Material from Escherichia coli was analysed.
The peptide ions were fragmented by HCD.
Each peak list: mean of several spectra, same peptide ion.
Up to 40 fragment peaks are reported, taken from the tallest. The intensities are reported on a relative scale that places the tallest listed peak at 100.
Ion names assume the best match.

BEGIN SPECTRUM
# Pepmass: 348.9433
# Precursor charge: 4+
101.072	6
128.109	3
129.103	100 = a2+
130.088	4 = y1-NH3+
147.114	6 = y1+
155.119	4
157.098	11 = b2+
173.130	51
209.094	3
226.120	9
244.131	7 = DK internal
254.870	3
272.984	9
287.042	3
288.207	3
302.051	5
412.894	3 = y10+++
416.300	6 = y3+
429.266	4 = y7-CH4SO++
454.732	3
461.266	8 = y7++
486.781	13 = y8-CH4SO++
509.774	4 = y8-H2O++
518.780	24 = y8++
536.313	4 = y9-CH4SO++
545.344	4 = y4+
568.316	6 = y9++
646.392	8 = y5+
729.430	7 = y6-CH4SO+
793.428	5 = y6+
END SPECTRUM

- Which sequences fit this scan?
    GVTVDKM[+15.9949]TELRK, probability 99%

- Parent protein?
  Large ribosomal subunit protein uL10 (rplJ, P0A7J3), residues 32 to 43.

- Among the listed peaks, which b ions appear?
  b2.